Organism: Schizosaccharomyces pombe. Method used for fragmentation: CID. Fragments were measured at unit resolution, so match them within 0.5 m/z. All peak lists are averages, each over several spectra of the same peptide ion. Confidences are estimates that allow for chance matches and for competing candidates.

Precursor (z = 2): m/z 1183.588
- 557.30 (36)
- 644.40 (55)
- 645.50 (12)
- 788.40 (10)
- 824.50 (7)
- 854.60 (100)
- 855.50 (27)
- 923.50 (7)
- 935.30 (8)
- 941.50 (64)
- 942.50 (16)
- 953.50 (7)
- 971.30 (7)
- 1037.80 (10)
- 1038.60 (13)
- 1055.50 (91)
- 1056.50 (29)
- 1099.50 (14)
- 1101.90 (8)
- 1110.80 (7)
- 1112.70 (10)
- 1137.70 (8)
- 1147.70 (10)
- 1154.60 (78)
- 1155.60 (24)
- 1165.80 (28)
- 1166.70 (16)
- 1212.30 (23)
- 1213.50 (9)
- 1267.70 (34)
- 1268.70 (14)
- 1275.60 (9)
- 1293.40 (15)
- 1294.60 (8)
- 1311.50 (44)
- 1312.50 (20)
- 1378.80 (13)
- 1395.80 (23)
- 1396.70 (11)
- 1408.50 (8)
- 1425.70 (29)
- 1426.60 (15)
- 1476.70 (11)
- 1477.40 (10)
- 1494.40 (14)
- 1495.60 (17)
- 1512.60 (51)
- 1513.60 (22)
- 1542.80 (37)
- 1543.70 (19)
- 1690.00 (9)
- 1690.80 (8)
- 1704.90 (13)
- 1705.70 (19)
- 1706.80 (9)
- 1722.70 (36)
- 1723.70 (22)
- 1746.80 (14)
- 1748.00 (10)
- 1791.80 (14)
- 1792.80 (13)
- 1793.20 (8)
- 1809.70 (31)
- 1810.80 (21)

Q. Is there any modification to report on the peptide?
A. Yes. What should be reported: carbamidomethylation on C3.

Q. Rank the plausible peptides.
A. AAC[Carbamidomethyl]ESTGFFQIVNSPISPDVVK (high)

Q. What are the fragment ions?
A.
557.30  y5
644.40  y6
645.50  y6 iso1
824.50  b8
854.60  y8
855.50  y8 iso1
923.50  y9-H2O
941.50  y9
942.50  y9 iso1
953.50  b9-H2O
971.30  b9
1038.60  y10-NH3
1055.50  y10
1056.50  y10 iso1
1099.50  b10
1112.70  y20++
1154.60  y11
1155.60  y11 iso1
1212.30  b11
1213.50  b11 iso1
1267.70  y12
1268.70  y12 iso1
1311.50  b12
1312.50  b12 iso1
1378.80  y13-NH3
1395.80  y13
1396.70  y13 iso1
1408.50  b13-NH3
1425.70  b13
1426.60  b13 iso1
1495.60  b14-NH3
1512.60  b14
1513.60  b14 iso1
1542.80  y14
1543.70  y14 iso1
1690.00  y15
1690.80  y15 iso1
1704.90  b16-H2O
1705.70  b16-NH3
1706.80  b16-NH3 iso1
1722.70  b16
1723.70  b16 iso1
1746.80  y16
1748.00  y16 iso1
1791.80  b17-H2O
1809.70  b17
1810.80  b17 iso1

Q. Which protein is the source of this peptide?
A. Sexual differentiation process protein isp7 (isp7, P40902), residues 50 to 71.

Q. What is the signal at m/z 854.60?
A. That's y8 at m/z 854.60, in other words the last 8 residues (PISPDVVK), charge 1+.

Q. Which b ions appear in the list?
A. b8, b9, b10, b11, b12, b13, b14, b16 and b17.

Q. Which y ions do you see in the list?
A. y5, y6, y8, y9, y10, y11, y12, y13, y14, y15, y16 and y20.